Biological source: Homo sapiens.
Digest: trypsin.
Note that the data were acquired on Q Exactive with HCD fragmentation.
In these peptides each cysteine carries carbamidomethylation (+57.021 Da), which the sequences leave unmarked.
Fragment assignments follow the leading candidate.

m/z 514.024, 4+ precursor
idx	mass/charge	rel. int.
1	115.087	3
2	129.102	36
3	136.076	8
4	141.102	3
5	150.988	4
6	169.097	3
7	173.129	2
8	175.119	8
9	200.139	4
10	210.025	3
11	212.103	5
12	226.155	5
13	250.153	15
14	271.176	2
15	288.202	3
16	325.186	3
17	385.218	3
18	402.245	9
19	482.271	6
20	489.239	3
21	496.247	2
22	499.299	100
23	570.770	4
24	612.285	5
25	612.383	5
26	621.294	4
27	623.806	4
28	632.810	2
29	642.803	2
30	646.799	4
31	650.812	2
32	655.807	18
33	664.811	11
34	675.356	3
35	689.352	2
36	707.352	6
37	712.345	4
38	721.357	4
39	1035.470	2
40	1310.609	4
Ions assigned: {"y1 +R": 175.119, "y2 +L": 288.202, "y3 +N": 402.245, "y4 +P": 499.299, "y4++": 250.153, "y5 +I": 612.383, "b8++": 489.239, "b9++ +Y": 570.770, "b10++ +T": 621.294, "b11++ +S": 664.811, "b12++ +L": 721.357, "y2-NH3": 271.176, "y3-NH3": 385.218, "y4-NH3": 482.271, "b10-H2O++": 612.285, "b11-H2O": 1310.609, "b11-H2O++": 655.807, "b12-H2O++": 712.345, "internal PN": 212.103, "internal IPN": 325.186, "immonium Y": 136.076}
Putative peptide: KM[Oxidation]TLDRSEYTSLIPNLR
Confidence: 0.99
PTMs: oxidation on M2; Matched intensity: 71%; From protein: Low-density lipoprotein receptor (LDLR, P01130); Residues: 411-427; Organism: Homo sapiens; Residues whose order the peaks leave open: K1-E8